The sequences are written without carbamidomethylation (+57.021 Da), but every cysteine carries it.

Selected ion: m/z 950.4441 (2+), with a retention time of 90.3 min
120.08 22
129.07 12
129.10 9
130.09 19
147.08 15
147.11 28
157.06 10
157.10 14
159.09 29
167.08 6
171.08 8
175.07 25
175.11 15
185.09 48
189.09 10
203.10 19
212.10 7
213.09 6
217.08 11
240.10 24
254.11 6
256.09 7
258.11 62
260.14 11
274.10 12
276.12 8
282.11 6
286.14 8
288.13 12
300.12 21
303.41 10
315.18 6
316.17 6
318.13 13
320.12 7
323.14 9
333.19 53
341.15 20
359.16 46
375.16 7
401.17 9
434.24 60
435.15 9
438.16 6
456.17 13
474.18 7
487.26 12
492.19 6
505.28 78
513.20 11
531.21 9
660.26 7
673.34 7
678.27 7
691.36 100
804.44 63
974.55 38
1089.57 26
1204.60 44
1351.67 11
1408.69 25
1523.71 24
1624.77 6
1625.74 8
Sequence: SSTTN(+0.98)GFDDGIIWATWK [99%]
Modified residues: deamidation on N5 | Monoisotopic mass: 1898.8687 Da | From protein: Fibrinogen gamma chain (Fgg, Q8VCM7) | Protein positions: 382-398 | Protein's organism: Mus musculus | Precursor neutral mass: 1898.874 Da | Order not shown by the fragments: G10-I11
Annotation: 120.08: imm(F), 129.10: y1-18, 130.09: y1-17, 147.08: a2, 147.11: y1, 157.06: b2-18, 159.09: imm(W), 171.08: internal-ST-18, 175.07: b2, 175.11: internal-TT-28, 185.09: internal-TT-18, 189.09: internal-ST, 203.10: internal-TT, 217.08: internal-TN(+0.98), 258.11: b3-18, 260.14: internal-TW-28, 276.12: b3, 286.14: internal-DGI, 288.13: internal-TW, 300.12: internal-TTN(+0.98)-18, 315.18: y2-18, 316.17: y2-17, 318.13: internal-TTN(+0.98), 320.12: internal-N(+0.98)GF, 333.19: y2, 359.16: b4-18, 401.17: internal-DDGI, 434.24: y3, 435.15: internal-N(+0.98)GFD, 474.18: b5-18, 487.26: y4-18, 492.19: b5, 505.28: y4, 531.21: b6-18, 673.34: y5-18, 678.27: b7-18, 691.36: y5, 804.44: y6, 974.55: y8, 1089.57: y9, 1204.60: y10, 1351.67: y11, 1408.69: y12, 1523.71: y13, 1624.77: y14

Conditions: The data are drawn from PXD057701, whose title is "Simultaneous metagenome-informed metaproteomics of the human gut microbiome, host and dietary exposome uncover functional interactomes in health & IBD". The study's record names Homo sapiens and Mus musculus. Peptides were produced with trypsin as the protease. Peptides were fragmented with HCD.